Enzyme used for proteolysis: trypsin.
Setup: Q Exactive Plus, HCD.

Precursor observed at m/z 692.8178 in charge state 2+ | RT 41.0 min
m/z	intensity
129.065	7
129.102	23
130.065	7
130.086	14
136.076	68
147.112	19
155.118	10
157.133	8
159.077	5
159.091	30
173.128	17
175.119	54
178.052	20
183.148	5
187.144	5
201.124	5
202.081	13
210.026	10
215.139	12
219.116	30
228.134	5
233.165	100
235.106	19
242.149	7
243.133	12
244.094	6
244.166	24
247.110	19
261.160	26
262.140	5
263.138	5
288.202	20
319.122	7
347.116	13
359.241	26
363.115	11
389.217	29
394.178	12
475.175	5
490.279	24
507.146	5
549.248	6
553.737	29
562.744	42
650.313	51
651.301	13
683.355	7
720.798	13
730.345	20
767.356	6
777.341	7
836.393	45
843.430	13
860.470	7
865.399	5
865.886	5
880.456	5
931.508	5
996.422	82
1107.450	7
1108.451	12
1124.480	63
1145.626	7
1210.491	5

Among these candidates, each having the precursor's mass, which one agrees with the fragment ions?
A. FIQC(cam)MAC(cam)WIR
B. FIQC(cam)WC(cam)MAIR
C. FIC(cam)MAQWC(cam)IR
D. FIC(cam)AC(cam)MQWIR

Final answer: B, FIQC(cam)WC(cam)MAIR.

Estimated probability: 0.99
Assigned peaks:
m/z 159.091: imm. W
m/z 175.119: y(1)
m/z 233.165: a(2)
m/z 242.149: int(IQ)
m/z 261.160: b(2)
m/z 288.202: y(2)
m/z 319.122: int(C(cam)W-CO)
m/z 347.116: int(C(cam)W)
m/z 359.241: y(3)
m/z 363.115: int(C(cam)MA)
m/z 389.217: b(3)
m/z 475.175: int(QC(cam)W)
m/z 490.279: y(4)
m/z 507.146: int(C(cam)WC(cam))
m/z 549.248: b(4)
m/z 562.744: y(8) 2+
m/z 650.313: y(5)
m/z 836.393: y(6)
m/z 996.422: y(7)
m/z 1107.450: y(8)-NH3
m/z 1124.480: y(8)